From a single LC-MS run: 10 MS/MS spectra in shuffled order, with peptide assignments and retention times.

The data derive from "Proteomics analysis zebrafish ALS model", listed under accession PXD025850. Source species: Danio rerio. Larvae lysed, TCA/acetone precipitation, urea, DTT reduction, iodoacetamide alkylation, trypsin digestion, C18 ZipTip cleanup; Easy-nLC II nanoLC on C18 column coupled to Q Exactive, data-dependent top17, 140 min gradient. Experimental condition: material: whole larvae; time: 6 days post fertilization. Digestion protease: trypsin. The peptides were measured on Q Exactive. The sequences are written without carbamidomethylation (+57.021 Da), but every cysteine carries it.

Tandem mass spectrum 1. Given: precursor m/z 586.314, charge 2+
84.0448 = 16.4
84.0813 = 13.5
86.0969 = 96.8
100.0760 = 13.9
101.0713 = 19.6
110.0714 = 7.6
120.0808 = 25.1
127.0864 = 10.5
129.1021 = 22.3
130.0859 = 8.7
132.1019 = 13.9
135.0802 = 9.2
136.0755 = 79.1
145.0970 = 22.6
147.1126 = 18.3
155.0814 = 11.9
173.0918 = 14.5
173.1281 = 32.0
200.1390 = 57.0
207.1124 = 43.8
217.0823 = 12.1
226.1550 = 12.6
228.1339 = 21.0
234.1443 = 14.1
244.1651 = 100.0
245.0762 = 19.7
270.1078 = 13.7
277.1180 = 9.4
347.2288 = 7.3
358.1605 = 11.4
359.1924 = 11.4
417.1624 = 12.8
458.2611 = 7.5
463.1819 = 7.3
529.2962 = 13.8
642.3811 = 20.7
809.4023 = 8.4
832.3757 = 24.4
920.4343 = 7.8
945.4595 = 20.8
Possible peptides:
1) ATDEILAVDPK [0.99]
What each peak is:
m/z 84.0448: E-H2O immonium
m/z 84.0813: K-NH3 immonium
m/z 86.0969: L/I immonium
m/z 129.1021: y1-H2O
m/z 130.0859: y1-NH3
m/z 145.0970: a2
m/z 147.1126: y1
m/z 155.0814: b2-H2O
m/z 173.0918: b2
m/z 226.1550: y2-H2O
m/z 244.1651: y2
m/z 270.1078: b3-H2O
m/z 358.1605: DEI internal
m/z 359.1924: y3
m/z 417.1624: b4
m/z 458.2611: y4
m/z 529.2962: y5
m/z 642.3811: y6
RT (min): 67.2

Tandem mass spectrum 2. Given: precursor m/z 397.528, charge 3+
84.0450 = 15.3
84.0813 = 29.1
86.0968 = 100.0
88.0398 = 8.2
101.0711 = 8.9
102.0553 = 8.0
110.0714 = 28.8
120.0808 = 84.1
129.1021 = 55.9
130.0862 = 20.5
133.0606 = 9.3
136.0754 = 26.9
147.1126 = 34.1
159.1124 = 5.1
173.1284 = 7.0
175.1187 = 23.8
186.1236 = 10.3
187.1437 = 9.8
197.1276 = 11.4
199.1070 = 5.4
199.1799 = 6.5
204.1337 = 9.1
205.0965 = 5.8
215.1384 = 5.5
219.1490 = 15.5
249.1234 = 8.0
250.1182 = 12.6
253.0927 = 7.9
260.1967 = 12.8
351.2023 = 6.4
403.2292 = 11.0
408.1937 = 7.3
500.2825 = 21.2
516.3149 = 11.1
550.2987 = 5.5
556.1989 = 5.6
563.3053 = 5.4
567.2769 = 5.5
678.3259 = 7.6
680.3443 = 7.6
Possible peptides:
1) VFEHDSSELK [0.99]
What each peak is:
m/z 84.0450: E-H2O immonium
m/z 84.0813: K-NH3 immonium
m/z 86.0968: L/I immonium
m/z 88.0398: D immonium
m/z 102.0553: E immonium
m/z 110.0714: H immonium
m/z 120.0808: F immonium
m/z 129.1021: y1-H2O
m/z 130.0862: y1-NH3
m/z 147.1126: y1
m/z 219.1490: a2
m/z 253.0927: HD internal
m/z 260.1967: y2
m/z 408.1937: y7(2+)
m/z 563.3053: y5
m/z 678.3259: y6
RT (min): 44.1

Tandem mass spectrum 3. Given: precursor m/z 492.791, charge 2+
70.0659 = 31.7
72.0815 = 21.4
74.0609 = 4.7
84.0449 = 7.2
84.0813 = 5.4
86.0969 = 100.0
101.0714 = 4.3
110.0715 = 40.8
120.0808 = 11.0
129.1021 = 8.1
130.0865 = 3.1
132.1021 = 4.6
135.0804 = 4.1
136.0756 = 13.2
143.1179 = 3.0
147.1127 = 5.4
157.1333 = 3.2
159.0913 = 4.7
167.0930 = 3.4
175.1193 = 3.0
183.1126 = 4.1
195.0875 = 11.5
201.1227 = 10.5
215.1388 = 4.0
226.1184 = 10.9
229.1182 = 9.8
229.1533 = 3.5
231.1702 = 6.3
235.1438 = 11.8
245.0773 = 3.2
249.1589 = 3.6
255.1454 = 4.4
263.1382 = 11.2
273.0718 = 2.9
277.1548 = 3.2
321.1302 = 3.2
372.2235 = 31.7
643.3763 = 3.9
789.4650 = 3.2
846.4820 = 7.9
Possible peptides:
1) IDLTGIPQK [0.99]
What each peak is:
m/z 70.0659: P immonium
m/z 74.0609: T immonium
m/z 84.0449: Q-NH3 immonium
m/z 84.0813: K-NH3 immonium
m/z 86.0969: L/I immonium
m/z 101.0714: Q immonium
m/z 129.1021: y1-H2O
m/z 130.0865: y1-NH3
m/z 147.1127: y1
m/z 201.1227: a2
m/z 215.1388: LT internal
m/z 226.1184: PQ internal
m/z 229.1182: b2
m/z 372.2235: y3
m/z 643.3763: y6
RT (min): 67.2

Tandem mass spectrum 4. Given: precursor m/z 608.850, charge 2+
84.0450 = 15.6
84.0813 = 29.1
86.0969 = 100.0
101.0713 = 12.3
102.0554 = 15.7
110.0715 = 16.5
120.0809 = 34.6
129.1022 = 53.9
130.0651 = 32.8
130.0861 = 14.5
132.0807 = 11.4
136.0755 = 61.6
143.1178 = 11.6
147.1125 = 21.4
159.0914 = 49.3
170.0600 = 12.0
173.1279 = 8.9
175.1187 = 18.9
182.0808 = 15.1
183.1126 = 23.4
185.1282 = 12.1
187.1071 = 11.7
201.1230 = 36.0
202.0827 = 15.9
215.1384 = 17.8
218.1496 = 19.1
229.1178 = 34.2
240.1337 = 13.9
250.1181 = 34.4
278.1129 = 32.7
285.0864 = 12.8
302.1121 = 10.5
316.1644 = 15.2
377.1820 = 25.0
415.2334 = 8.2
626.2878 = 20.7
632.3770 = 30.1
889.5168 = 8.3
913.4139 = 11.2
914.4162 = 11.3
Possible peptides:
1) IDVEKPFAVAK [0.99]
What each peak is:
m/z 84.0450: E-H2O immonium
m/z 84.0813: K-NH3 immonium
m/z 86.0969: L/I immonium
m/z 102.0554: E immonium
m/z 120.0809: F immonium
m/z 129.1022: y1-H2O
m/z 130.0861: y1-NH3
m/z 147.1125: y1
m/z 201.1230: a2
m/z 218.1496: y2
m/z 229.1178: b2
m/z 316.1644: PFA internal
m/z 415.2334: PFAV internal
m/z 632.3770: y6
m/z 889.5168: y8
RT (min): 68.4

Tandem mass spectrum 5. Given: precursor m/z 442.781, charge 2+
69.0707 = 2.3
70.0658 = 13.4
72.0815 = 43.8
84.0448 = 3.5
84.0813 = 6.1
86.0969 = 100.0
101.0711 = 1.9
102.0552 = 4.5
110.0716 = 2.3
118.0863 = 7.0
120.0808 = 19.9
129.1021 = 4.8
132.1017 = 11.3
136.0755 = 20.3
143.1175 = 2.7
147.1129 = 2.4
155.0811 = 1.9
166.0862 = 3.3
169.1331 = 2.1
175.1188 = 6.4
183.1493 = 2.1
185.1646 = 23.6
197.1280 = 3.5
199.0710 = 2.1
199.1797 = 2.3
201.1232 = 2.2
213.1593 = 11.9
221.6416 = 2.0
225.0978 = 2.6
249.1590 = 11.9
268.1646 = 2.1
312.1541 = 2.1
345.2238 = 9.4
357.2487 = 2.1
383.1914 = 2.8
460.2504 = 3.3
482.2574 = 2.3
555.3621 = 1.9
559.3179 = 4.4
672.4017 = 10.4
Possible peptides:
1) IVLVDGLR [0.99]
What each peak is:
m/z 72.0815: V immonium
m/z 86.0969: L/I immonium
m/z 175.1188: y1
m/z 185.1646: a2
m/z 213.1593: b2
m/z 345.2238: y3
m/z 460.2504: y4
m/z 559.3179: y5
m/z 672.4017: y6
RT (min): 76.1

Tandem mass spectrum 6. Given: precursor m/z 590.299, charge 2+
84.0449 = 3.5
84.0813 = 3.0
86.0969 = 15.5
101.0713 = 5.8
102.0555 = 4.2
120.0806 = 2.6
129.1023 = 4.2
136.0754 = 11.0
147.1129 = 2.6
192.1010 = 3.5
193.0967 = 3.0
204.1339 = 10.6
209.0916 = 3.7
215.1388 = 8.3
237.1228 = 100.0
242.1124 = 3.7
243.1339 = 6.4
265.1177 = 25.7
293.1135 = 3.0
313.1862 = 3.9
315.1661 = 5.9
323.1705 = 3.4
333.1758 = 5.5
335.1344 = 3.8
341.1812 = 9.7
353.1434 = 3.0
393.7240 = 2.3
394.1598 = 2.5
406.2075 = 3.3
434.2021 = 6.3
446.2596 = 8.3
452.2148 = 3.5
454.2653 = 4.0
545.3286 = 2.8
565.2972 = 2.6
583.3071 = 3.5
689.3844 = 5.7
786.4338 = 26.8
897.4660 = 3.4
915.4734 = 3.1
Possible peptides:
1) TYEPGSVIEGK [0.99]
What each peak is:
m/z 84.0449: E-H2O immonium
m/z 84.0813: K-NH3 immonium
m/z 86.0969: L/I immonium
m/z 102.0555: E immonium
m/z 129.1023: y1-H2O
m/z 136.0754: Y immonium
m/z 147.1129: y1
m/z 204.1339: y2
m/z 215.1388: IE-CO internal
m/z 237.1228: a2
m/z 242.1124: PGS internal
m/z 243.1339: IE internal
m/z 265.1177: b2
m/z 293.1135: YE internal
m/z 315.1661: y3-H2O
m/z 333.1758: y3
m/z 341.1812: PGSV internal
m/z 393.7240: y8(2+)
m/z 394.1598: b3
m/z 446.2596: y4
m/z 454.2653: PGSVI internal
m/z 545.3286: y5
m/z 583.3071: PGSVIE internal
m/z 689.3844: y7
m/z 786.4338: y8
m/z 897.4660: y9-H2O
m/z 915.4734: y9
RT (min): 57.5

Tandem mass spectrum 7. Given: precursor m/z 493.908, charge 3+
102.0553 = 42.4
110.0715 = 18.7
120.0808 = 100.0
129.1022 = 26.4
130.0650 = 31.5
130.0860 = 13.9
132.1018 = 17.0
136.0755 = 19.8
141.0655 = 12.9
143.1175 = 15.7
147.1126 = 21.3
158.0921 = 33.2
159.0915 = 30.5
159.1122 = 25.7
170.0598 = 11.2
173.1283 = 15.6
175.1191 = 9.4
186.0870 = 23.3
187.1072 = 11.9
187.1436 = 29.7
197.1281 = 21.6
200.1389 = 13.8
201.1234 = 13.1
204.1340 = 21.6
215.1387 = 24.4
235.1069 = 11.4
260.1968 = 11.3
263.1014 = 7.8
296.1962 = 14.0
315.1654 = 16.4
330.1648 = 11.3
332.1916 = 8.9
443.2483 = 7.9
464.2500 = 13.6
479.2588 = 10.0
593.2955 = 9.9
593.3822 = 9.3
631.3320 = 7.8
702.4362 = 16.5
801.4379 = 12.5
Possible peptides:
1) ITVWEEENFQGK [0.99]
What each peak is:
m/z 102.0553: E immonium
m/z 120.0808: F immonium
m/z 129.1022: y1-H2O
m/z 130.0860: y1-NH3
m/z 147.1126: y1
m/z 158.0921: QG-CO internal
m/z 159.0915: W immonium
m/z 173.1283: TV-CO internal
m/z 186.0870: QG internal
m/z 187.1072: y2-NH3
m/z 187.1436: a2
m/z 197.1281: b2-H2O
m/z 201.1234: TV internal
m/z 204.1340: y2
m/z 215.1387: b2
m/z 296.1962: b3-H2O
m/z 315.1654: y3-NH3
m/z 332.1916: y3
m/z 479.2588: y4
RT (min): 77.0

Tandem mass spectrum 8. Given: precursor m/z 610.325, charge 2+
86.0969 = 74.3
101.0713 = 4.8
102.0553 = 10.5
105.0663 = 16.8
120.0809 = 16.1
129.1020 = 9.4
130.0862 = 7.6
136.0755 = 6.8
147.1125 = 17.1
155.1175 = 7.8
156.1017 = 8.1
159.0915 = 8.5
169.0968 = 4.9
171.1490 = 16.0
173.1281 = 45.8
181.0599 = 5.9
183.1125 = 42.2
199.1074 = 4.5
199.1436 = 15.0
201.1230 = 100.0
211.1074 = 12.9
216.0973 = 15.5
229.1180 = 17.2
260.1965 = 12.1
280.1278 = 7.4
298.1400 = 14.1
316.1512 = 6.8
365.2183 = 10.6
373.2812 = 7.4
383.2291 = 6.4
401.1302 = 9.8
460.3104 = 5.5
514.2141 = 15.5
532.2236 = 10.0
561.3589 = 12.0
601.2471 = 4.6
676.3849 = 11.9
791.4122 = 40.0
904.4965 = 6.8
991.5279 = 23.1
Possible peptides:
1) EVSIDDTSLIK [0.99]
What each peak is:
m/z 86.0969: L/I immonium
m/z 102.0553: a1
m/z 129.1020: y1-H2O
m/z 130.0862: y1-NH3
m/z 147.1125: y1
m/z 201.1230: a2
m/z 211.1074: b2-H2O
m/z 229.1180: b2
m/z 260.1965: y2
m/z 298.1400: b3-H2O
m/z 316.1512: b3
m/z 373.2812: y3
m/z 460.3104: y4
m/z 561.3589: y5
m/z 676.3849: y6
m/z 791.4122: y7
m/z 904.4965: y8
m/z 991.5279: y9
RT (min): 76.3

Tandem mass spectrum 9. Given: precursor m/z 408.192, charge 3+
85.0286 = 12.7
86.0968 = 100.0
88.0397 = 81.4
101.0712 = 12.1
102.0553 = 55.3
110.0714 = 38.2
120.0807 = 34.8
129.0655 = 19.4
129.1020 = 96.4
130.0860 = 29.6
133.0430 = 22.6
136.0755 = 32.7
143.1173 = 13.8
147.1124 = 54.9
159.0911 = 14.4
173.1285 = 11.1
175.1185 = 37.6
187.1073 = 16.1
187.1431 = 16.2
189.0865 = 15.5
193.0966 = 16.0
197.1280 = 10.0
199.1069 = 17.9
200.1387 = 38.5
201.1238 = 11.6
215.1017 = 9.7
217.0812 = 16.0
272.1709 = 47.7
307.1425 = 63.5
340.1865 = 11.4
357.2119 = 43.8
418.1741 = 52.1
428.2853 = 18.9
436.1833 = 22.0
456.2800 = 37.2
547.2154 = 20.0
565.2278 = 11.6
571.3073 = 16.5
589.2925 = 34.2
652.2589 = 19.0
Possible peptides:
1) KLDVDSEECK [0.99]
What each peak is:
m/z 86.0968: L/I immonium
m/z 88.0397: D immonium
m/z 102.0553: E immonium
m/z 129.1020: y1-H2O
m/z 130.0860: y1-NH3
m/z 133.0430: C(cam) immonium
m/z 147.1124: y1
m/z 307.1425: y2
m/z 340.1865: b3-NH3
m/z 357.2119: b3
m/z 418.1741: y3-H2O
m/z 428.2853: a4
m/z 436.1833: y3
m/z 456.2800: b4
m/z 547.2154: y4-H2O
m/z 565.2278: y4
m/z 571.3073: b5
m/z 652.2589: y5
RT (min): 38.0

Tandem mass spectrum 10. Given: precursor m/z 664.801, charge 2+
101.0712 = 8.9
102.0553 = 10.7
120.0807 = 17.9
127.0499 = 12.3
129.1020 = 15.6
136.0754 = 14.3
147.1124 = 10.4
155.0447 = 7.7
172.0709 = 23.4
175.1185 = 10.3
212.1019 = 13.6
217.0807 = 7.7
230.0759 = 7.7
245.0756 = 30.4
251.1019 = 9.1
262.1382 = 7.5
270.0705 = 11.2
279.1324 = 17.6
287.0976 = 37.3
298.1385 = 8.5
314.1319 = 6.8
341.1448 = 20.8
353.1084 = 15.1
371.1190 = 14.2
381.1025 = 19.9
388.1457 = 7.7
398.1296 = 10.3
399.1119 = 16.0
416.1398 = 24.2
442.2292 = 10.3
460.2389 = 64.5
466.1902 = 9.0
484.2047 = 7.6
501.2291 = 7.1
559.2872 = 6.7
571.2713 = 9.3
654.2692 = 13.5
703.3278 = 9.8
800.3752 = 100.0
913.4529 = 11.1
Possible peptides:
1) GNDEIPNEPTDK [0.99]
What each peak is:
m/z 102.0553: E immonium
m/z 129.1020: y1-H2O
m/z 147.1124: y1
m/z 155.0447: b2-NH3
m/z 172.0709: b2
m/z 212.1019: PN internal
m/z 217.0807: TD internal
m/z 230.0759: ND internal
m/z 245.0756: DE internal
m/z 262.1382: y2
m/z 270.0705: b3-NH3
m/z 287.0976: b3
m/z 314.1319: PTD internal
m/z 341.1448: PNE internal
m/z 388.1457: a4
m/z 398.1296: b4-H2O
m/z 399.1119: b4-NH3
m/z 416.1398: b4
m/z 442.2292: y4-H2O
m/z 460.2389: y4
m/z 571.2713: y5-H2O
m/z 654.2692: PNEPTD internal
m/z 703.3278: y6
m/z 800.3752: y7
m/z 913.4529: y8
RT (min): 46.3